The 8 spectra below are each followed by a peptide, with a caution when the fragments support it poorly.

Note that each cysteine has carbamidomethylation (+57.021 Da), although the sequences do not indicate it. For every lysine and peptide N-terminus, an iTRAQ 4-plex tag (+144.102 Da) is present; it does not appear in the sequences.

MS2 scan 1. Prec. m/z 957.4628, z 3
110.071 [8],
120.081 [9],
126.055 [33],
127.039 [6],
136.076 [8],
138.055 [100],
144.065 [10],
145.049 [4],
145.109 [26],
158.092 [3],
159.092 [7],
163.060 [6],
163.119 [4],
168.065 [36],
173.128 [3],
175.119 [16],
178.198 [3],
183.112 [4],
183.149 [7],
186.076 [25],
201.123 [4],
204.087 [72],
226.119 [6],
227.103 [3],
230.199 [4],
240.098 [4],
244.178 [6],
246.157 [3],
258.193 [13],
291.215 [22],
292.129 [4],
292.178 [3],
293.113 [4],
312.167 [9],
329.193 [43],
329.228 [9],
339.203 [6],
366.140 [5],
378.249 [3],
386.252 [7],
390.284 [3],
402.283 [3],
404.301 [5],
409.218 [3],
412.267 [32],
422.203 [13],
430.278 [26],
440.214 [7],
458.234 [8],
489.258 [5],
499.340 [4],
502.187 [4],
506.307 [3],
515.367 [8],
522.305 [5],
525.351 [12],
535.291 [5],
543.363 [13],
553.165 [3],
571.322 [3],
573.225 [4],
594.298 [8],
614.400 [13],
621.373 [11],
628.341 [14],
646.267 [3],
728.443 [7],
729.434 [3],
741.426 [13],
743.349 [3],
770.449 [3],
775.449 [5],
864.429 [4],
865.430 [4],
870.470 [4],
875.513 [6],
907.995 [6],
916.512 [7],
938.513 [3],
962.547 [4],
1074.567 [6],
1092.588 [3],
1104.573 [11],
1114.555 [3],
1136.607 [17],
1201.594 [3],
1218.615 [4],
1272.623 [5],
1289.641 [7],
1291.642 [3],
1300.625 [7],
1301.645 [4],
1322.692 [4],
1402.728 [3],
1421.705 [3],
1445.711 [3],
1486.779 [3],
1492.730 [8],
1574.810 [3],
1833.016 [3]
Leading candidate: none found

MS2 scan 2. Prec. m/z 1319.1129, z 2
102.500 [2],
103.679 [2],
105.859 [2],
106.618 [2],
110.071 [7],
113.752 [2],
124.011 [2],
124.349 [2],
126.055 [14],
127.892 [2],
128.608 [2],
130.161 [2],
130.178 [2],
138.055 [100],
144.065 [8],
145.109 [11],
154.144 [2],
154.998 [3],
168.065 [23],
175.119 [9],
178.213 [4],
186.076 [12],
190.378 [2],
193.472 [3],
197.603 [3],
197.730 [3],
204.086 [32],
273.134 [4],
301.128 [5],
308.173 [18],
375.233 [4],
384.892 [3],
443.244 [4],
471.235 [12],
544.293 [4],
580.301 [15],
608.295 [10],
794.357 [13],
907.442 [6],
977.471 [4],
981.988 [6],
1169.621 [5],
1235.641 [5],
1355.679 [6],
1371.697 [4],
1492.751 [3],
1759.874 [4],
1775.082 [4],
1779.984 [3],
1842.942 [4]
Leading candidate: YPEELAWHTNLSR plus an N-glycan near 876 Da; its composition is open, taking the precursor as the M+1 isotope peak, probable, 90%
Fragment matches: 175.119 y1 +R, 375.233 y3 +LS, 1355.679 y11, 308.173 b1 +Y, 138.055 HexNAc fragment, 144.065 HexNAc fragment, 168.065 HexNAc-2H2O, 186.076 HexNAc-H2O, 204.086 HexNAc, 981.988 Y1 2+, 1759.874 Y0, 110.071 Imm-H, 145.109 cleaved tag

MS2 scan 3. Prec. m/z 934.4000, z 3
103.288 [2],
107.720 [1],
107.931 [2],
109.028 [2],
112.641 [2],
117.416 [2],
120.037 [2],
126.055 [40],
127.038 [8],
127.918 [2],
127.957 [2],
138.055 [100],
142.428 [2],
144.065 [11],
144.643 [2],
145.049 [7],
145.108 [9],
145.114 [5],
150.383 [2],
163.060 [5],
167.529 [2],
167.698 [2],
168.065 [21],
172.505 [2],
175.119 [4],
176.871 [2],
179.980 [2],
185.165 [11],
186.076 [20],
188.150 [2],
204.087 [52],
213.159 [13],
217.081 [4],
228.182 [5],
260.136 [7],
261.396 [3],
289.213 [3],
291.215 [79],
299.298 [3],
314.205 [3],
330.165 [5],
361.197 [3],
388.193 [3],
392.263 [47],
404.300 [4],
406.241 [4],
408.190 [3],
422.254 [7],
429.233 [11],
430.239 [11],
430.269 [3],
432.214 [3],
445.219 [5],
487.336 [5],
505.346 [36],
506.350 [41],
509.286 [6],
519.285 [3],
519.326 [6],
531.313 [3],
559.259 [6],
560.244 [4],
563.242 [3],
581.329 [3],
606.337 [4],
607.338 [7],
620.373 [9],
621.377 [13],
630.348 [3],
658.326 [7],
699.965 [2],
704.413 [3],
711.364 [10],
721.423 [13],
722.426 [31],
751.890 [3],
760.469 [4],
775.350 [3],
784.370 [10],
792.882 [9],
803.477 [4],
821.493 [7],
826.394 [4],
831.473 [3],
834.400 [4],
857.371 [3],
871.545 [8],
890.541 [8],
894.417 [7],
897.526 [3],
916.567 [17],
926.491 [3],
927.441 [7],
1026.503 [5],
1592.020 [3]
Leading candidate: DQGN[+1216.4229]VTDMASMK, probable, 90%
Monoisotopic mass: 2800.1756 Da
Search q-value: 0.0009
Residues whose order the peaks leave open: M8-A9
Fragment matches: 291.215 y1 +K, 422.254 y2 +M, 509.286 y3 +S, 711.364 y5 +MA, 826.394 y6 +D, 927.441 y7 +T, 1026.503 y8 +V, 260.136 b1 +D, 388.193 b2 +Q, 445.219 b3 +G, 559.259 b4 +N, 658.326 b5 +V, 857.371 b7-NH3, 138.055 HexNAc fragment, 144.065 HexNAc fragment, 168.065 HexNAc-2H2O, 186.076 HexNAc-H2O, 204.087 HexNAc, 792.882 Y0 2+, 894.417 Y1 2+, 217.081 internal TD, 145.108 cleaved tag

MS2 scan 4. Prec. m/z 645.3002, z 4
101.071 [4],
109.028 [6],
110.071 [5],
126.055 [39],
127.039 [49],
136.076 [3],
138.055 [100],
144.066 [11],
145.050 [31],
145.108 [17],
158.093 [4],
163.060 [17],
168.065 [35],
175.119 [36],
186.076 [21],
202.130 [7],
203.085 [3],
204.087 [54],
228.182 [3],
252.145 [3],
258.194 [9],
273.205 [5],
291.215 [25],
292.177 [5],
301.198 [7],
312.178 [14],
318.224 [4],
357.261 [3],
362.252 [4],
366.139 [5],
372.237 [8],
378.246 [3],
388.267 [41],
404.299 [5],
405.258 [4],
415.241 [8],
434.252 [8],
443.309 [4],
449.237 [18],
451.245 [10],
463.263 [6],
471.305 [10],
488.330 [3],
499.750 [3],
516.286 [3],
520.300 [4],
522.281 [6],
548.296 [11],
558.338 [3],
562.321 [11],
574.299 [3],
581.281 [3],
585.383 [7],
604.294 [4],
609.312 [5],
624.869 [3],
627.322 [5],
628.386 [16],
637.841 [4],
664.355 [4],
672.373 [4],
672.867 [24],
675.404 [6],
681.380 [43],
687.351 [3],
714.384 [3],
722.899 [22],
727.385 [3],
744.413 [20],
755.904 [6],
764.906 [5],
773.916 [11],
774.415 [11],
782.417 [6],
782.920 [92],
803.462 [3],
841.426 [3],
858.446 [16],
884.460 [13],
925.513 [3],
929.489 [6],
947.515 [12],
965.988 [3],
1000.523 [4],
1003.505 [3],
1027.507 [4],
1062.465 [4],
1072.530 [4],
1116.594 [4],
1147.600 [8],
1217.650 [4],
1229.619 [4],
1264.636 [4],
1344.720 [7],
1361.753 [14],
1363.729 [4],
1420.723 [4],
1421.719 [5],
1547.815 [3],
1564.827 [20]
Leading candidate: GVN[+1216.4229]GSQLLHHR, probable, 90%
Monoisotopic mass: 2577.1674 Da
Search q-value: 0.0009
Residues whose order the peaks leave open: G4-S5
Fragment matches: 175.119 y1 +R, 312.178 y2 +H, 449.237 y3 +H, 562.321 y4 +L, 675.404 y5 +L, 803.462 y6 +Q, 947.515 y8 +GS, 202.130 b1 +G, 301.198 b2 +V, 415.241 b3 +N, 687.351 b6 +GSQ, 158.093 y1-NH3, 522.281 y9-H2O 2+, 782.417 b7-H2O, 273.205 a2, 138.055 HexNAc fragment, 144.066 HexNAc fragment, 168.065 HexNAc-2H2O, 186.076 HexNAc-H2O, 204.087 HexNAc, 366.139 HexHexNAc, 681.380 Y0 2+, 782.920 Y1 2+, 884.460 Y2 2+, 1361.753 Y0, 1564.827 Y1, 101.071 Imm-Q, 110.071 Imm-H, 145.108 cleaved tag

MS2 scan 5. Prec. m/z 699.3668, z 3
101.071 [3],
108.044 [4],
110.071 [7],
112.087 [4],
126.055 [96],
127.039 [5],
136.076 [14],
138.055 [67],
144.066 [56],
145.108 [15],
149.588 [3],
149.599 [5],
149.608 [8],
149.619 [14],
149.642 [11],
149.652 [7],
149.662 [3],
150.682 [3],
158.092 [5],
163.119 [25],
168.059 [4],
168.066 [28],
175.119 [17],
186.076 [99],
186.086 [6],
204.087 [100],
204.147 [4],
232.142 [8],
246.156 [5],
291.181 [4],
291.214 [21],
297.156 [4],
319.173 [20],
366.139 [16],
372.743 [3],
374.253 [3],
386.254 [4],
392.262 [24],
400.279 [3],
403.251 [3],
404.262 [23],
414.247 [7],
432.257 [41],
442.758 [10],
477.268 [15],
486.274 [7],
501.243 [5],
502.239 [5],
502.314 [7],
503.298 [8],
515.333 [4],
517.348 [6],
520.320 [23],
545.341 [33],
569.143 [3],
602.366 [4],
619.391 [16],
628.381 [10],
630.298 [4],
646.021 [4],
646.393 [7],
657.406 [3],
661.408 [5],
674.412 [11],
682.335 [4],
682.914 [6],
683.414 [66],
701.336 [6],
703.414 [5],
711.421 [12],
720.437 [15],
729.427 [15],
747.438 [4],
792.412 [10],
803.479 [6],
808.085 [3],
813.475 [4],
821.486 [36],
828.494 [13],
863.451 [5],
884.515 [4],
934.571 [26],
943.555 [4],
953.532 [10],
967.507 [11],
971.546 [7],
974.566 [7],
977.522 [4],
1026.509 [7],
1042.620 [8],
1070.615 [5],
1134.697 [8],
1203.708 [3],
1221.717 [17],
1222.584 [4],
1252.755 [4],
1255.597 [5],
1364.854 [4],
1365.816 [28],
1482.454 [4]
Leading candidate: SSILTTVQTK with O-linked sugar of composition HexNAc2Hex2 (+730.264 Da) (unlocalised), probable, 90%
Fragment matches: 291.214 y1 +K, 392.262 y2 +T, 520.320 y3 +Q, 619.391 y4 +V, 720.437 y5 +T, 821.486 y6 +T, 934.571 y7 +L, 1134.697 y9 +SI, 232.142 b1 +S, 319.173 b2 +S, 432.257 b3 +I, 545.341 b4 +L, 646.393 b5 +T, 747.438 b6 +T, 974.566 b8 +VQ, 374.253 y2-H2O, 502.314 y3-H2O, 503.298 y3-NH3, 602.366 y4-NH3, 703.414 y5-NH3, 803.479 y6-H2O, 515.333 y8-H2O 2+, 414.247 b3-H2O, 628.381 b5-H2O, 729.427 b6-H2O, 828.494 b7-H2O, 204.147 a1, 291.181 a2, 404.262 a3, 517.348 a4, 138.055 HexNAc fragment, 144.066 HexNAc fragment, 168.066 HexNAc-2H2O, 186.076 HexNAc-H2O, 204.087 HexNAc, 366.139 HexHexNAc, 683.414 Y0 2+, 1365.816 Y0, 101.071 Imm-Q, 145.108 cleaved tag

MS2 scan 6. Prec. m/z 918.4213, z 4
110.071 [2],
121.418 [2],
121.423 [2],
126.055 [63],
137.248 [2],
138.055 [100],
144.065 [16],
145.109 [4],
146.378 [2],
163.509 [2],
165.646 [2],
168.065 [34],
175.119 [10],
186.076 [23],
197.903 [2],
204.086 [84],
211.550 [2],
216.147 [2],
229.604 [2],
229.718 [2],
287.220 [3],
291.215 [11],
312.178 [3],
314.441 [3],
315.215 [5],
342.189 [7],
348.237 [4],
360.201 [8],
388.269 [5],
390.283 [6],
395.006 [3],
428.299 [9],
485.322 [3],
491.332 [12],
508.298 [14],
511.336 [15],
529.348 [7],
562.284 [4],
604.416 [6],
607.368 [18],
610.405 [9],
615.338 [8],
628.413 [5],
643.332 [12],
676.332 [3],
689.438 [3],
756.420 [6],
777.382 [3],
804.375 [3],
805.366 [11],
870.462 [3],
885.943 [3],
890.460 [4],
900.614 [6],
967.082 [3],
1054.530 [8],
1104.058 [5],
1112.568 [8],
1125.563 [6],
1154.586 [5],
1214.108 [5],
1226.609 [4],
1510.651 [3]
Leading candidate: AGSPWINQTAGTSSDVPVHR carrying about 1445 Da of N-glycan of unsettled composition, taking the precursor as the M+2 isotope peak, probable, 90%
Fragment matches: 175.119 y1 +R, 312.178 y2 +H, 508.298 y4 +PV, 607.368 y5 +V, 1054.530 y10, 1125.563 y11 +A, 1226.609 y12 +T, 216.147 b1 +A, 360.201 b3 +GS, 643.332 b5 +PW, 756.420 b6 +I, 870.462 b7 +N, 342.189 b3-H2O, 615.338 a5, 138.055 HexNAc fragment, 144.065 HexNAc fragment, 168.065 HexNAc-2H2O, 186.076 HexNAc-H2O, 204.086 HexNAc, 1112.568 Y0 2+, 1214.108 Y1 2+, 110.071 Imm-H, 145.109 cleaved tag

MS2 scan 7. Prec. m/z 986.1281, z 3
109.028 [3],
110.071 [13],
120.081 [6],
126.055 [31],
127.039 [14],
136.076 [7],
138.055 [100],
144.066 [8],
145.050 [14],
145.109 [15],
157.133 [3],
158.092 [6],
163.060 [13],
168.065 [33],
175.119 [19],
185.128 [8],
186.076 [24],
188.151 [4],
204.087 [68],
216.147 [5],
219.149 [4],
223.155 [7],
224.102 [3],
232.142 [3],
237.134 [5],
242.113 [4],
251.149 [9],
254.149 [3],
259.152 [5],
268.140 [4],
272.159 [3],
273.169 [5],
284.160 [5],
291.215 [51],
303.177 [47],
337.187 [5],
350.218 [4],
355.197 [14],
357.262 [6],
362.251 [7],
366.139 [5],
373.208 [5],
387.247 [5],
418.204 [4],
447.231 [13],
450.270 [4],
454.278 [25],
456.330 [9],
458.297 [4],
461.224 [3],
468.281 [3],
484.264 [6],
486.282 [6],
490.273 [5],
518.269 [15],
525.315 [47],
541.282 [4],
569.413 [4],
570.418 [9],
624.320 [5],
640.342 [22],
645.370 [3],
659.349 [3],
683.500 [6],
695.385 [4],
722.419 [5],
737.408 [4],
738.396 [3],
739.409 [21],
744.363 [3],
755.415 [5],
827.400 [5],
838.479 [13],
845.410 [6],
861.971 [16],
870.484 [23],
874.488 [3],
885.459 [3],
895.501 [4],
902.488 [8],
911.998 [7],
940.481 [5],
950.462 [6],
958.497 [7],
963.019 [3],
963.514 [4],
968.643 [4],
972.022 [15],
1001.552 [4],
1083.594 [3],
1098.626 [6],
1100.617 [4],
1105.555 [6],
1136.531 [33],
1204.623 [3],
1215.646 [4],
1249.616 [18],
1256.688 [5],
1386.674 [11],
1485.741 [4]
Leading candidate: AGPN[+1216.4229]GTLFVVDAYK, probable, 90%
Monoisotopic mass: 2955.3726 Da
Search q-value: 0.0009
Residues whose order the peaks leave open: P3-N4
Fragment matches: 291.215 y1 +K, 454.278 y2 +Y, 525.315 y3 +A, 640.342 y4 +D, 739.409 y5 +V, 838.479 y6 +V, 1098.626 y8 +LF, 1256.688 y10 +GT, 216.147 b1 +A, 273.169 b2 +G, 484.264 b4 +PN, 541.282 b5 +G, 755.415 b7 +TL, 902.488 b8 +F, 1001.552 b9 +V, 1100.617 b10 +V, 1215.646 b11 +D, 624.320 b6-H2O, 737.408 b7-H2O, 738.396 b7-NH3, 885.459 b8-NH3, 1083.594 b10-NH3, 188.151 a1, 874.488 a8, 138.055 HexNAc fragment, 144.066 HexNAc fragment, 168.065 HexNAc-2H2O, 186.076 HexNAc-H2O, 204.087 HexNAc, 366.139 HexHexNAc, 870.484 Y0 2+, 972.022 Y1 2+, 254.149 internal GTL-H2O, 272.159 internal GTL, 120.081 Imm-F, 136.076 Imm-Y, 145.109 cleaved tag

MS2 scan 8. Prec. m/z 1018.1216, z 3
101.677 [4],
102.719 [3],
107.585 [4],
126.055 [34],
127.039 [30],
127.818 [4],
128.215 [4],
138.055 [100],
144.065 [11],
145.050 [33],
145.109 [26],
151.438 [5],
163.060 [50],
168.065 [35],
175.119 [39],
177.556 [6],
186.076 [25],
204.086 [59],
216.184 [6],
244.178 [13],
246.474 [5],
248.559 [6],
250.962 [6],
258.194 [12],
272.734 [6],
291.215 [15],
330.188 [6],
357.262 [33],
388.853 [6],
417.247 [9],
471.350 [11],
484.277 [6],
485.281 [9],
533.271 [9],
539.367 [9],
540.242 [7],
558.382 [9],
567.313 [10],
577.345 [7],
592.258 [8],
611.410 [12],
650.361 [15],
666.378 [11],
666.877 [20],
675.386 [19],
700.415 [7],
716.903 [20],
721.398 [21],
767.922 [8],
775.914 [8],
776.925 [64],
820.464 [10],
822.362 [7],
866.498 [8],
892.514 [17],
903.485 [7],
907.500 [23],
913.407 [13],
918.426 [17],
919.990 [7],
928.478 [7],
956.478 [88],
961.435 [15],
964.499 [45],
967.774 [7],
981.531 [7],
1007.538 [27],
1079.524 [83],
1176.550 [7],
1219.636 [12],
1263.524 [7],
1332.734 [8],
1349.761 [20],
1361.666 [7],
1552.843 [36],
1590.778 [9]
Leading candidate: AN[+1702.5813]LSVAYAQIR, probable, 90%
Monoisotopic mass: 3051.3398 Da
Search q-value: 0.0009
Residues whose order the peaks leave open: A1-N2, Y7-I10
Fragment matches: 175.119 y1 +R, 650.361 y5, 721.398 y6 +A, 820.464 y7 +V, 907.500 y8 +S, 330.188 b2 +AN, 700.415 b6, 138.055 HexNAc fragment, 144.065 HexNAc fragment, 168.065 HexNAc-2H2O, 186.076 HexNAc-H2O, 204.086 HexNAc, 675.386 Y0 2+, 776.925 Y1 2+, 1349.761 Y0, 1552.843 Y1, 145.109 cleaved tag

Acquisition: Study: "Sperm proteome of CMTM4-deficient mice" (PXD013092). Organism(s): Mus musculus. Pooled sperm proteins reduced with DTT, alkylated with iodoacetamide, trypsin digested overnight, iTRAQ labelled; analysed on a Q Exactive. Sample details: material: sperm; itraq mix: Cmtm4 knockout and wild type. Proteins were subjected to digestion with trypsin. Tandem mass spectra were obtained on Q Exactive.